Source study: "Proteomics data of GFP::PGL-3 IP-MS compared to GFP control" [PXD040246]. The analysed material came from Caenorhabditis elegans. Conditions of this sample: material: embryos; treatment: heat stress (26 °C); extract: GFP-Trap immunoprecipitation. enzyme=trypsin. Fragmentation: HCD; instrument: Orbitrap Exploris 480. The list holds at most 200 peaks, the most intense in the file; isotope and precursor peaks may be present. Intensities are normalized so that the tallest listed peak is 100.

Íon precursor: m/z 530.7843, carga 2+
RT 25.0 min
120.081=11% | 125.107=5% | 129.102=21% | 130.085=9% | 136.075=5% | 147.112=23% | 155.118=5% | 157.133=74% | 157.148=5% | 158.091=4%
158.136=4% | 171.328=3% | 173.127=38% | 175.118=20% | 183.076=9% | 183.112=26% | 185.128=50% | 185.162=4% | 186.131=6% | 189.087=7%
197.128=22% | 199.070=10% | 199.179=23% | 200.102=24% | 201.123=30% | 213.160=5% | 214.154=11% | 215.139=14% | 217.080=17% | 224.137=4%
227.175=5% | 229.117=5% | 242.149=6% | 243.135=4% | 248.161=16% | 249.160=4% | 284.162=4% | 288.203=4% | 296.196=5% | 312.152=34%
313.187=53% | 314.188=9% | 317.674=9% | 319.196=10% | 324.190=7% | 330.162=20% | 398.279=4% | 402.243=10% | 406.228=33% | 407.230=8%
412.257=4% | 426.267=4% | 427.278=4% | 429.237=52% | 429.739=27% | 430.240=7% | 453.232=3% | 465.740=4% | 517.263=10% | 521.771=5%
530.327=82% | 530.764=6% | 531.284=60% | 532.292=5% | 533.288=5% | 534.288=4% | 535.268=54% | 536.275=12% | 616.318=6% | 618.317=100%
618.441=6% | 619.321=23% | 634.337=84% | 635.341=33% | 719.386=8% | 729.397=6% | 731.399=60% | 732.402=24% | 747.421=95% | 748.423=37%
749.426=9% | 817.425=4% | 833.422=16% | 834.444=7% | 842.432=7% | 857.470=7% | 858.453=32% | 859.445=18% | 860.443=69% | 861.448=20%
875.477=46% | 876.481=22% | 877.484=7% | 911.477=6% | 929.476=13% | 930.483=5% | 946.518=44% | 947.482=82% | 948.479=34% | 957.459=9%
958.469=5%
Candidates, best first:
1. LSEISENIR (99%)
PTMs: none; Formula: C44H77N13O17; Calculated mass: 1059.5560 Da; Precursor mass error: -1.9 ppm; Bonds covered: 7 of 8; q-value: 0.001; Source protein: CTP synthase (ctps-1, A0A8S4QD99); Order taken from the database: S5-E6
Ion assignments:
175.118: y1
288.203: y2
402.243: y3
618.317: y5
731.399: y6
860.443: y7
947.482: y8
201.123: b2
330.162: b3
158.091: y1-NH3
842.432: y7-H2O
929.476: y8-H2O
183.112: b2-H2O
312.152: b3-H2O
173.127: a2
521.771: prec-H2O^2
619.321: y5 iso1
732.402: y6 iso1
861.448: y7 iso1
930.483: y8-H2O iso1
948.479: y8 iso1